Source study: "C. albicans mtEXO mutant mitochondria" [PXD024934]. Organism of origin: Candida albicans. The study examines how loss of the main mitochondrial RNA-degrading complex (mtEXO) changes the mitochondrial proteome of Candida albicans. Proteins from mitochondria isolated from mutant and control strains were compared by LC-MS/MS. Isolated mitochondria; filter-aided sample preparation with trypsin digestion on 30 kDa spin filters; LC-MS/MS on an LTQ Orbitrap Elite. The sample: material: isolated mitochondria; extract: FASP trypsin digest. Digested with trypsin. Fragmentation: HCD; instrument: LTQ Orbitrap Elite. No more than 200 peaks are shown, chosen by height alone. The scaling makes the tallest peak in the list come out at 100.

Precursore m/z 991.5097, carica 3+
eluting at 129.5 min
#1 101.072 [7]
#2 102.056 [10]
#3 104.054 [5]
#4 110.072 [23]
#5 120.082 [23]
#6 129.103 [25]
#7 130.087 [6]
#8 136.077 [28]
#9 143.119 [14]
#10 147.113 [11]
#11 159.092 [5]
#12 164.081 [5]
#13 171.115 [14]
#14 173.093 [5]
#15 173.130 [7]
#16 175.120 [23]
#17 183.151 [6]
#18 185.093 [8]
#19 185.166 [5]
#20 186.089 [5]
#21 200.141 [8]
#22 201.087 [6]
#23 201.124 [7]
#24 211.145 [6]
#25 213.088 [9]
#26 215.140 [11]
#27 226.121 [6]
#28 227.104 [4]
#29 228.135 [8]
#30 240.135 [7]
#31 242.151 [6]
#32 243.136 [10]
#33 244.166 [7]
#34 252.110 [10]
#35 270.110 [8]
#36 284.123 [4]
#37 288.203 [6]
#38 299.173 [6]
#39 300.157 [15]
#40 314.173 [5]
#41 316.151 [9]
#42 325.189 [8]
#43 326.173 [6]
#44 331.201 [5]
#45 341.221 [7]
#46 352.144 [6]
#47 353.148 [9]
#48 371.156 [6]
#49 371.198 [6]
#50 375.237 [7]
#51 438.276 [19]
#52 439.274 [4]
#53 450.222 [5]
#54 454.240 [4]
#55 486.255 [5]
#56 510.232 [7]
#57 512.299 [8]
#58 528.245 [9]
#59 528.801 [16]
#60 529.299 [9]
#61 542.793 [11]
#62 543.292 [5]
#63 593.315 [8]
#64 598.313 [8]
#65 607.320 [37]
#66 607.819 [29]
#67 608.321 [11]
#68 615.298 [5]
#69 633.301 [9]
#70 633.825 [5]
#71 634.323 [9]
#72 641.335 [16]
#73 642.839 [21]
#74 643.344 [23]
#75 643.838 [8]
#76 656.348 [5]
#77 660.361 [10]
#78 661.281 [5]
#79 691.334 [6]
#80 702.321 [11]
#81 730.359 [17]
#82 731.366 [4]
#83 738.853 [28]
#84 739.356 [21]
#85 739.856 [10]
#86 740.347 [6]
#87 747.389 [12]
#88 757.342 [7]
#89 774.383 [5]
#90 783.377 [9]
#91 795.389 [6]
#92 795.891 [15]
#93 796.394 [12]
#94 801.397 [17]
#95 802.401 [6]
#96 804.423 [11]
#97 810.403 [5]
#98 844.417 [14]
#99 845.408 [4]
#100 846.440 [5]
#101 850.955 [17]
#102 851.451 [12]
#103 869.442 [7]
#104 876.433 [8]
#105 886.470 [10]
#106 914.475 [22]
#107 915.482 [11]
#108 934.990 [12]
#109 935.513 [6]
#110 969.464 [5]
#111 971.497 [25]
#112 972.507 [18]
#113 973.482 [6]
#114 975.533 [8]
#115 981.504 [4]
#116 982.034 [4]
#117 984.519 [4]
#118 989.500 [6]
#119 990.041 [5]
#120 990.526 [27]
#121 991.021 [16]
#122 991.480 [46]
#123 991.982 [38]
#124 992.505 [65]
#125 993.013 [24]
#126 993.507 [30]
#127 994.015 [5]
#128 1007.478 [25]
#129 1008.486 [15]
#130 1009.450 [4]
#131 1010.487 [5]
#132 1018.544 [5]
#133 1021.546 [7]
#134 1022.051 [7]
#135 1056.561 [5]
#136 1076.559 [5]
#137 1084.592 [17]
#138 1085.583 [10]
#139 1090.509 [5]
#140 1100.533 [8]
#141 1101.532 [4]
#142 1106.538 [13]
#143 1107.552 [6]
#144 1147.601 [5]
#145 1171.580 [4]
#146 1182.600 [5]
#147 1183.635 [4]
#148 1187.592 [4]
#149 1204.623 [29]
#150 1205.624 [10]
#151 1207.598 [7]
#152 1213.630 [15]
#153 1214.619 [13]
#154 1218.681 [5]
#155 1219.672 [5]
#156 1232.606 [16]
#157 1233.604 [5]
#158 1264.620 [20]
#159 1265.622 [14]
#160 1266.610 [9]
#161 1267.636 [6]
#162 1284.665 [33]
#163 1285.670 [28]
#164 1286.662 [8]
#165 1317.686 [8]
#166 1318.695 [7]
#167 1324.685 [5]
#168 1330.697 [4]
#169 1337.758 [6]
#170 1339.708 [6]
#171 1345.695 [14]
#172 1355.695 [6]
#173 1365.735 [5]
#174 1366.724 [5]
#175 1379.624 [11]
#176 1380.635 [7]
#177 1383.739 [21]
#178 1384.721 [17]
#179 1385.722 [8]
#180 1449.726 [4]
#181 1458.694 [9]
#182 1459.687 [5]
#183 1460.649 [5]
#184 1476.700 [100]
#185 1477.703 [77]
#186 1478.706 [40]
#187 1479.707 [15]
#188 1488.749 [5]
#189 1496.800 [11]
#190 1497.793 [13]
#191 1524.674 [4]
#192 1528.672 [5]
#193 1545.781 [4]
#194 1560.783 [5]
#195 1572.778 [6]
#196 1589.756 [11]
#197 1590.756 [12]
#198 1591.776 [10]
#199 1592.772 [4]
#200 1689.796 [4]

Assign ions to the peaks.
175.120	y_1
288.203	y_2
375.237	y_3
512.299	y_4
643.344	y_5
730.359	y_6
844.417	y_7
1007.478	y_8
1106.538	y_9
1207.598	y_10
1264.620	y_11
1379.624	y_12
1476.700	y_13
738.853	y_13++
1589.756	y_14
795.389	y_14++
615.298	b_6
702.321	b_7
801.397	b_8
914.475	b_9
971.497	b_10
486.255	b_10++
1084.592	b_11
542.793	b_11++
1213.630	b_12
607.320	b_12++
1284.665	b_13
642.839	b_13++
1383.739	b_14
1496.800	b_15
1458.694	y_13-H2O
1572.778	y_14-NH3
1267.636	y_24-H2O++
1324.685	y_25-NH3++
783.377	b_8-H2O
598.313	b_12-H2O++
633.825	b_13-H2O++
1365.735	b_14-H2O
143.119	int. LG-CO
171.115	int. LG
173.093	int. EA-CO
173.130	int. SL-CO
183.151	int. LP-CO
185.093	int. PD-CO
201.087	int. EA
201.124	int. SL
211.145	int. LP
213.088	int. PD
215.140	int. LE-CO
243.136	int. LE
270.110	int. PDG
300.157	int. GLE
314.173	int. LEA
326.173	int. LPD
371.156	int. PDGT
102.056	imm E
104.054	imm M
110.072	imm H
136.077	imm Y
543.292	b_11++ M+1
607.819	b_12++ M+1
608.321	b_12++ M+2
731.366	y_6 M+1
739.356	y_13++ M+1
739.856	y_13++ M+2
802.401	b_8 M+1
915.482	b_9 M+1
972.507	b_10 M+1
1008.486	y_8 M+1
1265.622	y_11 M+1
1285.670	b_13 M+1
1380.635	y_12 M+1
1459.687	y_13-H2O M+1
1477.703	y_13 M+1
1478.706	y_13 M+2
1479.707	y_13 M+3
1497.793	b_15 M+1
1590.756	y_14 M+1

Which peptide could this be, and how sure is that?
YGSLHGSVLGLEAVLPDGTVYNSMHSLR, 99%

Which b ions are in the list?
b6, b7, b8, b9, b10, b11, b12, b13, b14 and b15.

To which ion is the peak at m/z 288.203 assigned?
What appears at m/z 288.203 is y_2, namely the last 2 residues (LR), charge 1+.